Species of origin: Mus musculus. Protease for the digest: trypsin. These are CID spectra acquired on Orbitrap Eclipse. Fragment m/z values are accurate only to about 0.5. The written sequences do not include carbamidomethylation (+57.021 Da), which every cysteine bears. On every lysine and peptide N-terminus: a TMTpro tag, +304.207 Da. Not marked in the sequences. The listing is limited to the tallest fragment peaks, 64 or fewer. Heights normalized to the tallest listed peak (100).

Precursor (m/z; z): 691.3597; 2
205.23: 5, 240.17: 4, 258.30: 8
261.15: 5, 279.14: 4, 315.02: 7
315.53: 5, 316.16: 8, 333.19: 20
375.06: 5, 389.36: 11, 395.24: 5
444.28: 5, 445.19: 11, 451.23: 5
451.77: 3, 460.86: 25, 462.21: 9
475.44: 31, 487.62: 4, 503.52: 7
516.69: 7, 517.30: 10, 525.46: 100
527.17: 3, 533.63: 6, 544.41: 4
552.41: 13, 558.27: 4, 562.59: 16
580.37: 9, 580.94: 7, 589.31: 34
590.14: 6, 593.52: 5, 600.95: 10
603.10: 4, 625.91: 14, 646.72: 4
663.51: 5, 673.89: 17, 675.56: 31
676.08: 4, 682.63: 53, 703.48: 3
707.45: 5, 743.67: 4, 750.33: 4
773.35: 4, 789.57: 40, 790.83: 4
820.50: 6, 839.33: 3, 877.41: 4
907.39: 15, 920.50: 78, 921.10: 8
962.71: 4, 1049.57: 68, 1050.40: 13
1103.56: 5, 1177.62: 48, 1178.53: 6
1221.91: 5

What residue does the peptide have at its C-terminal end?
Tryptophan (W)

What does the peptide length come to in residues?
It has 9 residues.

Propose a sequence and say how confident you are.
{"GISLNMEQW": 0.99}

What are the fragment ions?
205.23 y1, 316.16 y2-17, 333.19 y2, 444.28 y3-18, 445.19 y3-17, 462.21 y3, 475.44 b2, 544.41 b3-18, 675.56 b4, 682.63 prec-18(2+), 707.45 y5, 789.57 b5, 820.50 y6, 907.39 y7, 920.50 b6, 1049.57 b7, 1050.40 b7 iso1, 1177.62 b8, 1178.53 b8 iso1

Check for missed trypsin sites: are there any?
Count: 0.